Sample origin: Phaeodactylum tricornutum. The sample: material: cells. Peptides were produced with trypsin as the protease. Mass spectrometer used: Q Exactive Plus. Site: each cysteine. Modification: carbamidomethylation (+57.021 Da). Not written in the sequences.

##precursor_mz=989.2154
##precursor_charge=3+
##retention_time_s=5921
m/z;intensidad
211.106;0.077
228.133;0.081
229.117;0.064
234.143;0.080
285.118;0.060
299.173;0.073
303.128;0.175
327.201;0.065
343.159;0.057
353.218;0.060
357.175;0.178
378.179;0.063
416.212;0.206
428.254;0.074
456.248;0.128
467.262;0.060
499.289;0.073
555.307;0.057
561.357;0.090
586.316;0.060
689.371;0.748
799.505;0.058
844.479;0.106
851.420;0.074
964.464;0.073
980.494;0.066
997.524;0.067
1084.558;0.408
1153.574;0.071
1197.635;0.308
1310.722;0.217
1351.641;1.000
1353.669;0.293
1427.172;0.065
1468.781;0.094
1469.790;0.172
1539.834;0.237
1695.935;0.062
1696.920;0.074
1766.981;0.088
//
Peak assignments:
m/z 234.143: y2
m/z 561.357: y5
m/z 844.479: y8
m/z 997.524: y9
m/z 1084.558: y10
m/z 1197.635: y11
m/z 1310.722: y12
m/z 1468.781: y14
m/z 1539.834: y15
m/z 1695.935: y17
m/z 303.128: b3
m/z 416.212: b4
m/z 586.316: b6
m/z 980.494: y9-17
m/z 285.118: b3-18
m/z 228.133: internal-VAG
m/z 327.201: internal-GVVA
m/z 467.262: internal-IISH[Oxidation]
Hits: {"STNIGISLASGVVAGVASAIISH[Oxidation]PADTLLSK": "uncertain, 40%"}
Neutral mass: 2964.624 Da